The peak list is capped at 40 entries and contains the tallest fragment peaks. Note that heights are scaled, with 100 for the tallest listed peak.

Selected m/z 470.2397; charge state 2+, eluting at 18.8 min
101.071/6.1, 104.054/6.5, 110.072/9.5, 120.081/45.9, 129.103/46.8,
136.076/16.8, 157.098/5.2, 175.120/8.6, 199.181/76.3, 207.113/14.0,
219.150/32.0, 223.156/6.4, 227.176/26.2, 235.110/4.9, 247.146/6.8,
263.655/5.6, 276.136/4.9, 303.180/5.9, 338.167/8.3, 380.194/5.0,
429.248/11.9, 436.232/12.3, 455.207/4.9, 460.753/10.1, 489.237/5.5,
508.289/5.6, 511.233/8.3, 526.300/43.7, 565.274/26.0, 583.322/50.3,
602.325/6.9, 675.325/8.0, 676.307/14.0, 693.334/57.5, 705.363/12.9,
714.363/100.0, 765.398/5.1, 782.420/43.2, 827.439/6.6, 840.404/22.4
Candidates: {"VFQEFNR": "secure, 99%"}
Mods: none
Monoisotopic mass: 938.4610 Da
Mass error: +4.1 ppm
Bonds covered: 5 of 6
Measured neutral mass: 938.465 Da
Order not fixed by the main ion series: F5-N6
Interpreted peaks:
101.071/6.1 immonium Q, 104.054/6.5 unassigned, 110.072/9.5 unassigned, 120.081/45.9 immonium F, 129.103/46.8 unassigned,
136.076/16.8 unassigned, 157.098/5.2 unassigned, 175.120/8.6 y1, 199.181/76.3 unassigned, 207.113/14.0 unassigned,
219.150/32.0 a2, 223.156/6.4 unassigned, 227.176/26.2 unassigned, 235.110/4.9 unassigned, 247.146/6.8 b2,
263.655/5.6 unassigned, 276.136/4.9 unassigned, 303.180/5.9 unassigned, 338.167/8.3 y5-H2O^2+, 380.194/5.0 unassigned,
429.248/11.9 unassigned, 436.232/12.3 y3, 455.207/4.9 unassigned, 460.753/10.1 unassigned, 489.237/5.5 unassigned,
508.289/5.6 unassigned, 511.233/8.3 unassigned, 526.300/43.7 unassigned, 565.274/26.0 y4, 583.322/50.3 unassigned,
602.325/6.9 unassigned, 675.325/8.0 y5-H2O, 676.307/14.0 y5-NH3, 693.334/57.5 y5, 705.363/12.9 unassigned,
714.363/100.0 unassigned, 765.398/5.1 unassigned, 782.420/43.2 unassigned, 827.439/6.6 unassigned, 840.404/22.4 y6

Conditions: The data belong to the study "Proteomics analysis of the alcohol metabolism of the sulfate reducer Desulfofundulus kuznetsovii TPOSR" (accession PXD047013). The origin of the sample is Desulfofundulus sp. TPOSR. The sample: strain: TPOSR (DSM 110707); genome: GCF_011393055.1; material: cells; treatment: lactate (20 mM) as electron donor; time: mid-exponential phase. Enzymatic digestion was performed using trypsin. Recorded with HCD fragmentation (instrument: Orbitrap Exploris 480).